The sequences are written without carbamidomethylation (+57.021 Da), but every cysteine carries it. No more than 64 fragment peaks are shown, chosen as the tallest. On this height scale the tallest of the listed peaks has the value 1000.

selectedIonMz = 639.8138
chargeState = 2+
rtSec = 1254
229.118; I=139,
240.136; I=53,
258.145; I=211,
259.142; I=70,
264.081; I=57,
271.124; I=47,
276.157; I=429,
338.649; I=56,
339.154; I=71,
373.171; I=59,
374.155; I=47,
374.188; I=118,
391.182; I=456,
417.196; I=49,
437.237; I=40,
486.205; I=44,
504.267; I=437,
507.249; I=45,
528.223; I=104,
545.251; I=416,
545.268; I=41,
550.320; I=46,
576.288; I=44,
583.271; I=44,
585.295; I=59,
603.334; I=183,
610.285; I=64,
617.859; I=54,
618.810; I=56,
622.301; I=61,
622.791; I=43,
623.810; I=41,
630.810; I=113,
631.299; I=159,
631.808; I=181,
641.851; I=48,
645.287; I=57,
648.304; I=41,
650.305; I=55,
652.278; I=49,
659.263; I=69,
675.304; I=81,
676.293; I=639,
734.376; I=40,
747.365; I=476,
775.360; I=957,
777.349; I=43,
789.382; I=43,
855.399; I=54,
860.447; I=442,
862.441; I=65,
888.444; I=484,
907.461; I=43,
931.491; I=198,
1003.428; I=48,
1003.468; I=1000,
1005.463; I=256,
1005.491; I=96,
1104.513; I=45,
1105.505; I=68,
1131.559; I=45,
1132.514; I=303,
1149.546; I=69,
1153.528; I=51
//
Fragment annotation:
mz,ion
229.118,LD internal
258.145,y2-18
271.124,b2-17
276.157,y2
338.649,b5^2
373.171,y3-18
374.155,y3-17
391.182,y3
417.196,b3
504.267,y4
528.223,b4-17
545.251,b4
603.334,y5
630.810,precursor-18^2
631.299,precursor-17^2
659.263,b5-17
676.293,b5
734.376,y6
747.365,a6
775.360,b6
860.447,a7
862.441,y7
888.444,b7
1003.468,b8
1104.513,a9
1132.514,b9
Candidate: MREQMVLDEK, very strong
Mods: none | Molecular formula: C52H91N15O18S2 | Theoretical neutral mass: 1277.6108 Da | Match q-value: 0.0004 | Observed mass: 1277.613 Da

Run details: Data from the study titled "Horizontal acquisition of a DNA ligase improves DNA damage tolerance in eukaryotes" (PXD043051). The sample was taken from Adineta vaga. Experimental condition: material: whole animal soluble protein extract. The digest was prepared with trypsin. MS used: timsTOF Pro.